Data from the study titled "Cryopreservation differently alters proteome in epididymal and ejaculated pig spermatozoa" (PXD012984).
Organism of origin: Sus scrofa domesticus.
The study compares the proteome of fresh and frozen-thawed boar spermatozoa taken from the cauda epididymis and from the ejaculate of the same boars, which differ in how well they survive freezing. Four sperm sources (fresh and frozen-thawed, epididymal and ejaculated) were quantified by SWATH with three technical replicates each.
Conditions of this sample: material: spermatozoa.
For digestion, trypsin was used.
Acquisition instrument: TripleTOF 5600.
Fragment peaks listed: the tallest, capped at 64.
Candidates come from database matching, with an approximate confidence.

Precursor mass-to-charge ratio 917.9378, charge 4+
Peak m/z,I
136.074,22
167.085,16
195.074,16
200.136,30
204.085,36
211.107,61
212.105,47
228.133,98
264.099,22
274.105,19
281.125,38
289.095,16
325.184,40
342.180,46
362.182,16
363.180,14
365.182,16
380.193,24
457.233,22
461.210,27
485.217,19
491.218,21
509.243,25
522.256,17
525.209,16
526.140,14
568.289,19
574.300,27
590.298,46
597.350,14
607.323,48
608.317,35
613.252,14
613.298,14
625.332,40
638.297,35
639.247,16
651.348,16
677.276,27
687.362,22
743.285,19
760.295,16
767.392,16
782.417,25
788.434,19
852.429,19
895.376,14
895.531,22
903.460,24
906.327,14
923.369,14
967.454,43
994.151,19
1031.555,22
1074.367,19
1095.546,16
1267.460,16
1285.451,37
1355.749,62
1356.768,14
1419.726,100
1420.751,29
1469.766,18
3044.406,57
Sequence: NLNPSVPNLC[Carbamidomethyl]QM[Oxidation]YC[Carbamidomethyl]SDLLNPNLKDTIIC[Carbamidomethyl]AM[Oxidation]K (0.85)
Mods: carbamidomethylation on C10, oxidation on M12, carbamidomethylation on C14, carbamidomethylation on C28 and oxidation on M30; Share of listed intensity explained: 49%; Cleavages seen: 11 of 30; Neutral mass: 3667.722 Da
Annotated peaks: 365.182 y3; 525.209 y4; 638.297 y5; 852.429 y7; 967.454 y8; 1095.546 y9; 1419.726 y12; 767.392 y13++; 3044.406 y25; 228.133 b2; 342.180 b3; 625.332 b6; 574.300 y5-CH4SO; 788.434 y7-CH4SO; 903.460 y8-CH4SO; 1031.555 y9-CH4SO; 1469.766 y13-CH4SO; 211.107 b2-NH3; 509.243 b5-NH3; 607.323 b6-H2O; 200.136 a2; 325.184 internal-LNP; 485.217 internal-PNLC[Carbamidomethyl]; 136.074 imm. Y